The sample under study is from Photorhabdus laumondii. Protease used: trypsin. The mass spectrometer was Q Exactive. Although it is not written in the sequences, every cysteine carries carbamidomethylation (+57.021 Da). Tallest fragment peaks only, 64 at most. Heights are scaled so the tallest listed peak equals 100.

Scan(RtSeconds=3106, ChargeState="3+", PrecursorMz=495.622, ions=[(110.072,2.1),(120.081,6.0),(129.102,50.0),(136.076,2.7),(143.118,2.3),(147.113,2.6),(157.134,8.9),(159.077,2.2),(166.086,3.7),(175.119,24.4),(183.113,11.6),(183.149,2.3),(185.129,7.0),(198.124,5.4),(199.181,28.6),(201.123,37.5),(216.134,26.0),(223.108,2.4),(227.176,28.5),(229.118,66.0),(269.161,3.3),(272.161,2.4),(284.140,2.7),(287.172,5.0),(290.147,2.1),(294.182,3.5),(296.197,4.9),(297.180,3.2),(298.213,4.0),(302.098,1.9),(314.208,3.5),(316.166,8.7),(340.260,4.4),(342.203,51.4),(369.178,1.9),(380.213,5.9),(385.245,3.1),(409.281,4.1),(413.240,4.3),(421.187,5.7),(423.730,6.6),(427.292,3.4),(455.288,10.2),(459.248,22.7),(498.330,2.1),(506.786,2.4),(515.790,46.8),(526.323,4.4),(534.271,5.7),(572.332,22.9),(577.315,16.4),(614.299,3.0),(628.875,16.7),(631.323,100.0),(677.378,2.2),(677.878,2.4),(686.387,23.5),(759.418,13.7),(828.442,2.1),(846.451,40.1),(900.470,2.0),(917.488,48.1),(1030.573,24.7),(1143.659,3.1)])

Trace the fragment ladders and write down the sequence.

Precursor (3+) at m/z 495.622: neutral mass 1483.844 Da.

From the C-terminus, the y series, with water plus one proton (19.018) as its origin:
y1 175.119: +156.101 = R
y2 290.147: +115.028 = D
y3 421.187: +131.040 = M
y4 534.271: +113.084 = L/I
y5 631.323: +97.052 = P
y6 759.418: +128.095 = K
y7 846.451: +87.033 = S
y8 917.488: +71.037 = A
y9 1030.573: +113.085 = L/I
y10 1143.659: +113.086 = L/I
MH+ exceeds the last y ion by 341.19, corresponding to residues left unassigned

b series, N-terminal residue first, counted from a proton (1.007):
b2 229.118: +228.111 = a mass that would fit D + L/I, or E + V, or M + P
b3 342.203: +113.085 = L/I
b4 455.288: +113.085 = L/I

These steps get as far as <gap 228.111>LLLASKPLMDR, leaving the gaps open. L is written for L/I.

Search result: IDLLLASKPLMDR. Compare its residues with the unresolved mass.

- ID: calculated 228.111, observed 228.111
Its calculated mass is 1483.843 Da, and the precursor gives 1483.844.

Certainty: confident
Assigned peaks: 631.32 is y5+, 229.12 is b2+, 342.20 is b3+, 917.49 is y8+, 515.79 is y9++, 846.45 is y7+, 201.12 is a2+, 199.18 is int LL-CO, 227.18 is int LL, 216.13 is int SK, 1030.57 is y9+, 175.12 is y1+, 686.39 is y12++, 572.33 is y10++, 459.25 is y8++, 628.88 is y11++, 759.42 is y6+, 455.29 is b4+, 157.13 is int LA-CO, 316.17 is y5++, 185.13 is int LA, 423.73 is y7++, 380.21 is y6++, 534.27 is y4+, 421.19 is y3+, 198.12 is int SK-H2O, 287.17 is int ASK, 340.26 is int LLL, 298.21 is int LLA, 314.21 is a3+, 427.29 is a4+, 269.16 is int ASK-H2O, 1143.66 is y10+, 385.25 is int LLAS, 614.30 is y5-NH3+, 677.88 is y12-NH3++, 506.79 is y9-H2O++, 272.16 is int LAS, 159.08 is int AS, 677.38 is y12-H2O++, 290.15 is y2+, 828.44 is y7-H2O+